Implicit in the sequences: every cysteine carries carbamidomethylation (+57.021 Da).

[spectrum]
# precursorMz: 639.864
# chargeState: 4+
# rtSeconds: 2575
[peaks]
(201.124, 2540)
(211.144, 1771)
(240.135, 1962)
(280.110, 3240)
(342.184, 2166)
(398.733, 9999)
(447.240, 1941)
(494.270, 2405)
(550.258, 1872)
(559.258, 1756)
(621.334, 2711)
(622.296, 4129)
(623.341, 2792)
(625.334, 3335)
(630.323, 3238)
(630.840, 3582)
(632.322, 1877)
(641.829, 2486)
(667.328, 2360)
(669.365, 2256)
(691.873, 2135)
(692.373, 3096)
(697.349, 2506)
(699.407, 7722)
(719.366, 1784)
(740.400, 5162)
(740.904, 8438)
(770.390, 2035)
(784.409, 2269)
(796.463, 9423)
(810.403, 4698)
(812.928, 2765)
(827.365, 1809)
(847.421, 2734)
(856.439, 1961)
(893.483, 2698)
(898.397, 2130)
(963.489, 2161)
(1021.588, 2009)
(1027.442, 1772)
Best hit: MPLAQKPALAPKPTSQTPPASPLSK
Confidence: possible
Not ruled out: none in contention
Measured neutral mass: 2555.427 Da
Annotated peaks: 342.18 -> b3, 398.73 -> y8(2+), 669.37 -> b6, 699.41 -> y7, 796.46 -> y8, 1021.59 -> b10

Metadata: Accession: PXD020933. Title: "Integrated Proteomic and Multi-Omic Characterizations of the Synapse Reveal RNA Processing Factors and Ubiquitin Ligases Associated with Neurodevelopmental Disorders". The study's record names Homo sapiens and Mus musculus. The study maps the composition of the excitatory synapse by proteomics of postsynaptic density (PSD) preparations from human iPSC-derived induced neurons and third-trimester fetal human cortex. It also maps the interactors of the neurodevelopmental disorder proteins CUL3 and DDX3X by immunoprecipitation from adult mouse cortex, with IgG as control. Conditions of this sample: strain: hiPSC-derived induced neurons; material: induced neurons; time: 3 weeks; extract: postsynaptic density fraction. The enzyme used for digestion was trypsin. Fragment spectra were generated by HCD and measured on Q Exactive.